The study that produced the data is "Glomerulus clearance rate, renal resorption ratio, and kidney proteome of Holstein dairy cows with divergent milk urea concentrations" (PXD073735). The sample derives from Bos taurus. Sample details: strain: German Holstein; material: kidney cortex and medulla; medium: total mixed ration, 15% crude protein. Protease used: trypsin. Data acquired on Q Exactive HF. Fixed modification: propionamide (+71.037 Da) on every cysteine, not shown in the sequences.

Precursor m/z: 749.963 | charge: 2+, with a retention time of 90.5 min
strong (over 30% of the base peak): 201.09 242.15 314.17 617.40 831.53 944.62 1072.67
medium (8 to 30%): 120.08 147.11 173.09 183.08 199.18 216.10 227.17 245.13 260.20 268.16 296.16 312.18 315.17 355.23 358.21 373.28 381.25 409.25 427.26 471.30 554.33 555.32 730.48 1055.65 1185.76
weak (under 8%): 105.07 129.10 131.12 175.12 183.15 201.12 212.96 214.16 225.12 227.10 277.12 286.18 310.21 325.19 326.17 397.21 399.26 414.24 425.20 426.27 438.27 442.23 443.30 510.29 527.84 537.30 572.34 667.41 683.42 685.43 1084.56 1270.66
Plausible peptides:
#1 EALLQITIPFLLK (very high, 99%)
Modifications: none
Share of listed intensity explained: 77%
Protein: Protein Niban 2 (NIBAN2, A0AAA9RW37)
Residues: 634-646
Taxon: Bos taurus
Observed mass: 1497.911 Da
Order not shown by the fragments: E1-A2, P9-F10
Fragment annotation: y(1) 147.11, y(2) 260.20, y(3) 373.28, y(5) 617.40, y(6) 730.48, y(7) 831.53, y(8) 944.62, y(9) 1072.67, y(10) 1185.76, b(2) 201.09, b(3) 314.17, b(4) 427.26, b(5) 555.32, y(1)-H2O 129.10, y(9)-NH3 1055.65, y(9)-H2O^2 527.84, b(2)-H2O 183.08, b(3)-H2O 296.16, b(5)-H2O 537.30, a(2) 173.09, a(3) 286.18, a(4) 399.26, internal-LL-CO 199.18, internal-LQ-CO 214.16, internal-LL 227.17, internal-LQ 242.15, internal-PF 245.13, internal-LLQ 355.23, internal-IPF 358.21, internal-ALLQ 426.27, internal-IPFL 471.30, imm(F) 120.08